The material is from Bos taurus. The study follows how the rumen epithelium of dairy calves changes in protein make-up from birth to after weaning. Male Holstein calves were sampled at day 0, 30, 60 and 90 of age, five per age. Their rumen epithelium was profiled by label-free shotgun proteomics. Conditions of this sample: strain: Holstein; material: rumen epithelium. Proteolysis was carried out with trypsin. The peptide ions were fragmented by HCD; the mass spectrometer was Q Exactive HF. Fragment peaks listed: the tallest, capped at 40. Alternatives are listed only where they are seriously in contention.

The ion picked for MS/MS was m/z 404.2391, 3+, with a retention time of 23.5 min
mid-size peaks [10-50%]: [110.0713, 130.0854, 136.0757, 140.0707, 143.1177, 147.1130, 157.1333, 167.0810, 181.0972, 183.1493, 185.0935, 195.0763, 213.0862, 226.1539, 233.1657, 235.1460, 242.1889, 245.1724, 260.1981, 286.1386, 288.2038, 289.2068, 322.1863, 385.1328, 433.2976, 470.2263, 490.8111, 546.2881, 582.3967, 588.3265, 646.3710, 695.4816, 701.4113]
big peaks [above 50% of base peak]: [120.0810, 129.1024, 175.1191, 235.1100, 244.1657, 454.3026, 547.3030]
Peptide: ETDGILKPLPK
How sure: very high
Mods: none | Molecular formula: C55H95N13O17 | Explained intensity: 40% | Bond coverage: 7 of 10 | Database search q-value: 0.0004 | Observed mass: 1209.695 Da | Residues the ladder does not order: E1-T2, G4-I5, P8-L9
Fragment matches: 129.1024 [y1-H2O], 130.0854 [y1-NH3], 147.1130 [y1], 213.0862 [b2-H2O], 226.1539 [y2-H2O], 244.1657 [y2], 286.1386 [internal DGI], 385.1328 [b4-H2O], 433.2976 [y8++], 454.3026 [y4], 490.8111 [y9++], 582.3967 [y5], 695.4816 [y6]